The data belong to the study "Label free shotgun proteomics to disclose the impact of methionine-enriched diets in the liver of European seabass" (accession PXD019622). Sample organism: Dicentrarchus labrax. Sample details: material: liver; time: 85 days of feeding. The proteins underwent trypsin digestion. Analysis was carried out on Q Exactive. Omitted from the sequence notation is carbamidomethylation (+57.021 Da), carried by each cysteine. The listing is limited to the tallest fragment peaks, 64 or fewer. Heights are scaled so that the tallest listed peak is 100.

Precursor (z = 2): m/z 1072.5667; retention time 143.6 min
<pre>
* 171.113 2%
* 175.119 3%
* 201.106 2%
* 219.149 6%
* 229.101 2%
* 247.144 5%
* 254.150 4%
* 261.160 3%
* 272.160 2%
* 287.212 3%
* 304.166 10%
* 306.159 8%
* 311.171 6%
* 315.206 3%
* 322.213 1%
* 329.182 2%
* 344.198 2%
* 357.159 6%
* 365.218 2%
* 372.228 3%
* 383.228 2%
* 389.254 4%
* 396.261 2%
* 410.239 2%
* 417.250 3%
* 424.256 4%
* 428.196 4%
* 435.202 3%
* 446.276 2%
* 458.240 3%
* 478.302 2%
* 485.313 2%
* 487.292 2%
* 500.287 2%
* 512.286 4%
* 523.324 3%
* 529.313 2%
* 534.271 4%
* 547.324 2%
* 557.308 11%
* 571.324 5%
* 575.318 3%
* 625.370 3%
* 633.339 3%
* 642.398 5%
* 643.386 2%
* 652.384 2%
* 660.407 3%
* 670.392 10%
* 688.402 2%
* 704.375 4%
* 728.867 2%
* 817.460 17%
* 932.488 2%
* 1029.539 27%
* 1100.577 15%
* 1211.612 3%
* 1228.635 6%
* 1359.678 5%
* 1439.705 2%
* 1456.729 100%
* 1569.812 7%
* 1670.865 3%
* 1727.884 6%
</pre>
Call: FVGLGTLPMQAPDLAVVEMR - high, 99%
Calculated mass: 2143.1170 Da; Matched intensity: 81%; Backbone bonds with an ion: 18 of 19; Species: Dicentrarchus labrax
Peak annotations:
<pre>
* 171.113 2% int. GL
* 175.119 3% y1
* 201.106 2% int. PM-CO
* 219.149 6% a2
* 229.101 2% int. PM
* 247.144 5% b2
* 254.150 4% int. LGT-H2O
* 261.160 3% unknown
* 272.160 2% int. LGT
* 287.212 3% unknown
* 304.166 10% b3
* 306.159 8% y2
* 311.171 6% unknown
* 315.206 3% unknown
* 322.213 1% unknown
* 329.182 2% int. GLGT
* 344.198 2% unknown
* 357.159 6% int. PMQ
* 365.218 2% unknown
* 372.228 3% unknown
* 383.228 2% unknown
* 389.254 4% a4
* 396.261 2% unknown
* 410.239 2% unknown
* 417.250 3% b4
* 424.256 4% unknown
* 428.196 4% int. PMQA
* 435.202 3% y3
* 446.276 2% unknown
* 458.240 3% unknown
* 478.302 2% unknown
* 485.313 2% unknown
* 487.292 2% unknown
* 500.287 2% unknown
* 512.286 4% unknown
* 523.324 3% unknown
* 529.313 2% unknown
* 534.271 4% y4
* 547.324 2% a6
* 557.308 11% b6-H2O
* 571.324 5% unknown
* 575.318 3% b6
* 625.370 3% unknown
* 633.339 3% y5
* 642.398 5% unknown
* 643.386 2% unknown
* 652.384 2% unknown
* 660.407 3% a7
* 670.392 10% b7-H2O
* 688.402 2% b7
* 704.375 4% y6
* 728.867 2% y13²⁺
* 817.460 17% y7
* 932.488 2% y8
* 1029.539 27% y9
* 1100.577 15% y10
* 1211.612 3% y11-NH3
* 1228.635 6% y11
* 1359.678 5% y12
* 1439.705 2% y13-NH3
* 1456.729 100% y13
* 1569.812 7% y14
* 1670.865 3% y15
* 1727.884 6% y16
</pre>